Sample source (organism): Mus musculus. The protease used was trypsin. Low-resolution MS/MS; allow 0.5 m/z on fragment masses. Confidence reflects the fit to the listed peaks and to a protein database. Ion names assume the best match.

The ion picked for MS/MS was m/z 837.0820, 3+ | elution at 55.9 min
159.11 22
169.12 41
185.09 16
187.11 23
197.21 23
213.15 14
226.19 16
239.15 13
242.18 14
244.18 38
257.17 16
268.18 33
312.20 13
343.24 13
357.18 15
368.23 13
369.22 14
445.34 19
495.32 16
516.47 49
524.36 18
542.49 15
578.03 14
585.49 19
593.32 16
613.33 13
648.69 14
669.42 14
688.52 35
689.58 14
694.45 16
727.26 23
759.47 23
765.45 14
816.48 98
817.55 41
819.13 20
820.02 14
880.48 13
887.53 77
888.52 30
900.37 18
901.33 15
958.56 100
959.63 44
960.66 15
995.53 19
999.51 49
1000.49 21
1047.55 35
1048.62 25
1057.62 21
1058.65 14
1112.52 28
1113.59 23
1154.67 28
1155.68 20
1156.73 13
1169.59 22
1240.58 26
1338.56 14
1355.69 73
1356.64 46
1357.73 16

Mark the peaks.
159.11 -> Imm-W | 169.12 -> b2-H2O | 187.11 -> b2 | 343.24 -> b4-H2O | 445.34 -> y4 | 516.47 -> y5 | 578.03 -> y13²⁺ | 669.42 -> b12-H2O²⁺ | 688.52 -> y7 | 689.58 -> y7 isotope | 727.26 -> b13²⁺ | 759.47 -> y8 | 816.48 -> y9 | 817.55 -> y9 isotope | 887.53 -> y10 | 888.52 -> y10 isotope | 900.37 -> b8 | 958.56 -> y11 | 959.63 -> y11 isotope | 999.51 -> b9 | 1000.49 -> b9 isotope | 1057.62 -> y12 | 1058.65 -> y12 isotope | 1112.52 -> b10 | 1113.59 -> b10 isotope | 1154.67 -> y13 | 1155.68 -> y13 isotope | 1240.58 -> b11 | 1338.56 -> b12-NH3 | 1355.69 -> b12 | 1356.64 -> b12 isotope

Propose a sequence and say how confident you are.
ADSSDWTHVLQDPVAAGAGDAGLKK
Confidence in the match: secure, 99%

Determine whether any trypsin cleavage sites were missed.
Yes; the enzyme missed 1, after K24.

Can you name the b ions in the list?
b2, b8, b9, b10, b11, b12 and b13.

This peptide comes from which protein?
Junctional sarcoplasmic reticulum protein 1 (Jsrp1, Q3MI48), residues 45 to 69.

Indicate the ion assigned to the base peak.
The peak at m/z 958.56 is assigned to y11, which represents the last 11 residues (AAGAGDAGLKK), charge 1+.